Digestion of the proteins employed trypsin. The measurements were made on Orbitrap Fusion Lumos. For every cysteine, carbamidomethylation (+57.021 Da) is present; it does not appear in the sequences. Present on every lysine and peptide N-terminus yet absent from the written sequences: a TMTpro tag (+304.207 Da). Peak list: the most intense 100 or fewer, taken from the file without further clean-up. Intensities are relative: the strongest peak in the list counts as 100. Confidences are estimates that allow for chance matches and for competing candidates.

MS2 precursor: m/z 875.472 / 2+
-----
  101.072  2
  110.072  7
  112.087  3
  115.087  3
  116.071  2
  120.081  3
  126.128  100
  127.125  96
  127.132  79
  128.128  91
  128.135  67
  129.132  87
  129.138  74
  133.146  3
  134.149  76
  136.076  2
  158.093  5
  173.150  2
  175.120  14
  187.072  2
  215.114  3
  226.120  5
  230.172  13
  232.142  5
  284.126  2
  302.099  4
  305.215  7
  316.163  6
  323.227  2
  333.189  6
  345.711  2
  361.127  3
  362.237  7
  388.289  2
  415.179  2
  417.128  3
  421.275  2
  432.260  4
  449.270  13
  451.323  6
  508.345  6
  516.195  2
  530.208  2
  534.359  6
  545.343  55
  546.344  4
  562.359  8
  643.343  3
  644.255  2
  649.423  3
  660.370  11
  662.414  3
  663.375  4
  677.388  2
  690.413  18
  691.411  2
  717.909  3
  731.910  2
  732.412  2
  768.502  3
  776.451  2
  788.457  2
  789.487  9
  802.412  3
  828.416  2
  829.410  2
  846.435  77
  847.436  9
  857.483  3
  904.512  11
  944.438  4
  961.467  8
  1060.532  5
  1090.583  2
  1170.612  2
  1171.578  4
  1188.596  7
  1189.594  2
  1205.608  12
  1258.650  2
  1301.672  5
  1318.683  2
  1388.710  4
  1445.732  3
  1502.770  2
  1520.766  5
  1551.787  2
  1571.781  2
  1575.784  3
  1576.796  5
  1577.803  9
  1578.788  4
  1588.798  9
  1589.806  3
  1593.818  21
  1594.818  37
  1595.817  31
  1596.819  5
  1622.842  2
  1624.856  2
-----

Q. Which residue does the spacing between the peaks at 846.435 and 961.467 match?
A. Peak-to-peak difference 115.032; matches aspartate (D), residue mass 115.027.

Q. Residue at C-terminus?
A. R, arginine.

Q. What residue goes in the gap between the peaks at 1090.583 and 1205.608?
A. The spacing comes out at 115.025. That corresponds to aspartate (D), residue mass 115.027.

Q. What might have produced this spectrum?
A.
* GSIQVDGEDLVTGR (very high, 99%)

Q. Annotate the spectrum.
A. 101.07 (imm. Q); 112.09 (imm. R-NH3); 126.13 (tag reporter); 127.13 (tag reporter); 127.13 (tag reporter); 128.13 (tag reporter); 128.14 (tag reporter); 129.13 (tag reporter); 129.14 (tag reporter); 133.15 (tag reporter); 134.15 (tag reporter); 158.09 (y1-NH3); 175.12 (y1); 187.07 (internal GE); 215.11 (y2-NH3); 232.14 (y2); 302.10 (internal DGE); 305.22 (cleaved tag); 316.16 (y3-NH3); 333.19 (y3); 362.24 (b1); 417.13 (internal DGED); 421.28 (a2); 432.26 (y4); 449.27 (b2); 534.36 (a3); 545.34 (y5); 546.34 (y5 isotope); 562.36 (b3); 643.34 (y6-NH3); 660.37 (y6); 662.41 (a4); 690.41 (b4); 691.41 (b4 isotope); 789.49 (b5); 828.42 (y8-H2O); 846.44 (y8); 847.44 (y8 isotope); 904.51 (b6); 944.44 (y9-NH3); 961.47 (y9); 1060.53 (y10); 1090.58 (b8); 1171.58 (y11-NH3); 1188.60 (y11); 1189.59 (y11 isotope); 1205.61 (b9); 1301.67 (y12); 1318.68 (b10); 1388.71 (y13)